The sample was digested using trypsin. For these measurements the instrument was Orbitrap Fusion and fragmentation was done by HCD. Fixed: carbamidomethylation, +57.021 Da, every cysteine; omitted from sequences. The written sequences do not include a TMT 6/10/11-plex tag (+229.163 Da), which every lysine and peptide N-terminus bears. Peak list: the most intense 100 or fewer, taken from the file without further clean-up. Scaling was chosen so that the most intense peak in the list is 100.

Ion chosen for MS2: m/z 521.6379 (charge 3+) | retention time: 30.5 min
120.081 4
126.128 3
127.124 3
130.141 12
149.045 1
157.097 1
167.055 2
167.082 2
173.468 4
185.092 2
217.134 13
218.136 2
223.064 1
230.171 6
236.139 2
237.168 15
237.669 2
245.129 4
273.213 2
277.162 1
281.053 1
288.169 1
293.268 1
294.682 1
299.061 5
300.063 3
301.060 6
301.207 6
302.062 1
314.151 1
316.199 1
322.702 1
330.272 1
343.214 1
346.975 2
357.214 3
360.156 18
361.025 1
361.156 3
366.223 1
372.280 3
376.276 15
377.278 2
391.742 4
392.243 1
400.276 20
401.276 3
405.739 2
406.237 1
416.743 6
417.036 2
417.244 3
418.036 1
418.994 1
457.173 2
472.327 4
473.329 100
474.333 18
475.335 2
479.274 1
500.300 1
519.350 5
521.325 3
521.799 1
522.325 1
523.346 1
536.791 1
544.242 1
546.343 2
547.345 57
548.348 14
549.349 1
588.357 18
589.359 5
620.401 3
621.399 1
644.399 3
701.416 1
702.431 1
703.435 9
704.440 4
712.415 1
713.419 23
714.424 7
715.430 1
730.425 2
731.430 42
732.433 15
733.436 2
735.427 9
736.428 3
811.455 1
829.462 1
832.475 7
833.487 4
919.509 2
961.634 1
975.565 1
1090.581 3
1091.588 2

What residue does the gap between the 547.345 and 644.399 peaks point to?
The separation is 97.054, consistent with proline (P) at residue mass 97.053.

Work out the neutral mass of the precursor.
It comes to 1561.892 Da, via (m/z − 1.00728) × 3.

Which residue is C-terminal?
Lysine, i.e. K.

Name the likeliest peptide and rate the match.
AVFPSPFDPK
Reliability: 99%

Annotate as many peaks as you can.
120.081 [immonium F] | 126.128 [tag reporter] | 127.124 [tag reporter] | 130.141 [tag reporter] | 157.097 [internal PS-CO] | 167.082 [internal PS-H2O] | 185.092 [internal PS] | 217.134 [internal FP-CO] | 218.136 [internal FP-CO 13C] | 230.171 [intact tag] | 237.168 [y2++] | 237.669 [y2++ 13C] | 245.129 [internal FP] | 273.213 [a1] | 294.682 [y3++] | 301.207 [b1] | 360.156 [internal PFD] | 361.156 [internal PFD 13C] | 372.280 [a2] | 376.276 [y1] | 377.278 [y1 13C] | 400.276 [b2] | 401.276 [b2 13C] | 416.743 [y5++] | 417.244 [y5++ 13C] | 473.329 [y2] | 474.333 [y2 13C] | 475.335 [y2 13C2] | 519.350 [a3] | 544.242 [internal PSPFD] | 547.345 [b3] | 548.348 [b3 13C] | 549.349 [b3 13C2] | 588.357 [y3] | 589.359 [y3 13C] | 644.399 [b4] | 703.435 [a5] | 704.440 [a5 13C] | 713.419 [b5-H2O] | 714.424 [b5-H2O 13C] | 715.430 [b5-H2O 13C2] | 731.430 [b5] | 732.433 [b5 13C] | 733.436 [b5 13C2] | 735.427 [y4] | 736.428 [y4 13C] | 832.475 [y5] | 919.509 [y6] | 1090.581 [b8] | 1091.588 [b8 13C]

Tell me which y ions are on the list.
y1, y2, y3, y4, y5 and y6.

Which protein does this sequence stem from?
Pherophorin domain-containing protein (CHLRE_06g258800v5, A0A2K3DMI5), residues 1223 to 1232 (other genes whose proteins hold it: 1).

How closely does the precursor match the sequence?
The theoretical m/z is 521.6376, which gives an error of +0.5 ppm.

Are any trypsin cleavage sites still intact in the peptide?
Zero missed sites.